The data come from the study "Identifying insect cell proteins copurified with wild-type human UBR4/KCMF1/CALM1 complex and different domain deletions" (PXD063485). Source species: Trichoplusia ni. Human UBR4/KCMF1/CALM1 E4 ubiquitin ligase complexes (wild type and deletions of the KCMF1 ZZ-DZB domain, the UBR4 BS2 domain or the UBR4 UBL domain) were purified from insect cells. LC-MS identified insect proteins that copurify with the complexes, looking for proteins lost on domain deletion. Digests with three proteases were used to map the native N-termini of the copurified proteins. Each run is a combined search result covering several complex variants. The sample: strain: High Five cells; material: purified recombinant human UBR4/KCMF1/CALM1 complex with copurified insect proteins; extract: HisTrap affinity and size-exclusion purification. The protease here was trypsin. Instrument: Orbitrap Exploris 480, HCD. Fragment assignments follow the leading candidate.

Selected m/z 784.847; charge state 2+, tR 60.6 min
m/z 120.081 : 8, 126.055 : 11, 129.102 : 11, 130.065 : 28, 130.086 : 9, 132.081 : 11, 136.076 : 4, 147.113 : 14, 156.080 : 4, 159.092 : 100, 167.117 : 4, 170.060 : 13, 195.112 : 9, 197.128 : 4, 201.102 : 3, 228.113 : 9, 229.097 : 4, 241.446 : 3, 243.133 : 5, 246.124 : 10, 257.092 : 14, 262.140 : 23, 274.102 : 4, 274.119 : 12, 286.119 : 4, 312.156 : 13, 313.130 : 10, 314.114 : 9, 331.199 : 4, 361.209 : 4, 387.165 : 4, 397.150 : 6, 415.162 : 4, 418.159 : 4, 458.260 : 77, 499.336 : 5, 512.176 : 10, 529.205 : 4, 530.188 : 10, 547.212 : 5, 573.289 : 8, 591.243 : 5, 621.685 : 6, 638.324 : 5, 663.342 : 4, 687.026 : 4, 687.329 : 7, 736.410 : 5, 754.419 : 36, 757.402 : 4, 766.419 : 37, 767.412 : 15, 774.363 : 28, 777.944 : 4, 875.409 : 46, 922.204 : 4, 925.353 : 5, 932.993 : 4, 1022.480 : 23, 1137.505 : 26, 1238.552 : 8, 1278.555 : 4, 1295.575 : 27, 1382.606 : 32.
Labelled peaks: y1 at 147.113, y2 at 262.140, y3 at 361.209, y4 at 458.260, y5 at 573.289, y6 at 687.329, y7 at 774.363, y8 at 875.409, y9 at 1022.480, y10 at 1137.505, y11 at 1238.552, y12 at 1295.575, y13 at 1382.606, b2 at 274.119, b5 at 547.212, y1-H2O at 129.102, y1-NH3 at 130.086, y12-NH3 at 1278.555, b3-H2O at 313.130, b5-H2O at 529.205, a2 at 246.124, int. PV at 197.128, int. GTD at 274.102, int. DPV at 312.156, int. TSND at 418.159, immonium F at 120.081, immonium W at 159.092
Match: WSGTDFTSNDPVDK
Posterior probability: 99%
PTMs: none
Chemical formula: C68H97N17O26
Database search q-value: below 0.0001
Protein match: E3 SUMO-protein ligase RanBP2-like (LOC113492734, A0A7E5VD10)
Position in protein: 2869-2882
Residues whose order the peaks leave open: none